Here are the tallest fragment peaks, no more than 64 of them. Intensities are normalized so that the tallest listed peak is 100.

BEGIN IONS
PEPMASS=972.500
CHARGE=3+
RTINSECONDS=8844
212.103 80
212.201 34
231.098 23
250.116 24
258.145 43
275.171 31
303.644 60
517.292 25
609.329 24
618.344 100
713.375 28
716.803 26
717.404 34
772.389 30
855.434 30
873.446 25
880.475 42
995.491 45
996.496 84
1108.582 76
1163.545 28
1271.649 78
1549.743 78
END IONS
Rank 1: LGSINSMGLPNLGINYYLDYVTELQK (strong)
Mods: none; Monoisotopic mass: 2914.4786 Da; Explained intensity: 63%; Backbone bonds with an ion: 10 of 25; From protein: Dihydroorotate dehydrogenase (pyrD, Q8DVA1); Taxon: Streptococcus mutans; Observed mass: 2914.478 Da
Fragment ions:
- 212.103: int PN
- 231.098: int TE
- 258.145: b3
- 275.171: y2
- 517.292: y4
- 609.329: int PNLGIN
- 618.344: y5
- 717.404: y6
- 855.434: b9-18
- 873.446: b9
- 880.475: y7
- 995.491: y8
- 1108.582: y9
- 1271.649: y10

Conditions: Sample origin: Streptococcus mutans serotype C. Sample details: material: cytoplasmic membrane; medium: Terleckyj defined medium; genotype: sfp deletion. The protein sample was treated with trypsin for digestion. Data acquired on Q Exactive HF.